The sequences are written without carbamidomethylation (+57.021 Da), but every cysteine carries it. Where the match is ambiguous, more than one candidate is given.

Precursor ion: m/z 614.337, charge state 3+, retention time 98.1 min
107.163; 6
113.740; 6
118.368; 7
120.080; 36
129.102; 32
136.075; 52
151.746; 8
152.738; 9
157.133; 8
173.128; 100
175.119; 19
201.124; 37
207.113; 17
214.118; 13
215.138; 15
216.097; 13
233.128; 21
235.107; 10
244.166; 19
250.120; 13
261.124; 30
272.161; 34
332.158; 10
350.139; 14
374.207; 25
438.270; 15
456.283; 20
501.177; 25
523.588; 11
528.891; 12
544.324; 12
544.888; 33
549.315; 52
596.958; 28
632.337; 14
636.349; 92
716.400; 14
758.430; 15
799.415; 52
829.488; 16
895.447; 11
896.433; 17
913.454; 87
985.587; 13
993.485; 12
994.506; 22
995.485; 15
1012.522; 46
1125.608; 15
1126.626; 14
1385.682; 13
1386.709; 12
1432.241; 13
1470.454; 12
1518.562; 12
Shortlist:
1) TVAIAPYIVNYSGAVFR	secure
Calculated monoisotopic mass: 1839.9883 Da
Cleavages seen: 10 of 16
Source protein: Protein LOW PSII ACCUMULATION 3 (KIW84_076939, A0A9D4W0I5)
Position in protein: 284-300
Species: Pisum sativum
Fragment ions:
ion	m/z
y1	175.119
y5	549.315
y6	636.349
y7	799.415
y8	913.454
y9	1012.522
y10	1125.608
b2	201.124
b3	272.161
b5	456.283
b7	716.400
b8	829.488
y8-H2O	895.447
y8-NH3	896.433
y9-H2O	994.506
b5-H2O	438.270
a2	173.128
a3	244.166
internal VN	214.118
internal SGA	216.097
internal PY-CO	233.128
internal PY	261.124
internal PYI	374.207
imm(F)	120.080
imm(Y)	136.075

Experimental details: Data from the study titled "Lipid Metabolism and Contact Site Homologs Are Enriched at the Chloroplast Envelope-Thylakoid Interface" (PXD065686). This sample is of Lathyrus oleraceus origin. Recorded for this sample: material: chloroplast membrane fraction; extract: sucrose gradient membrane fraction, in-gel tryptic digest. The proteins had been digested by trypsin. The data come from Orbitrap Eclipse.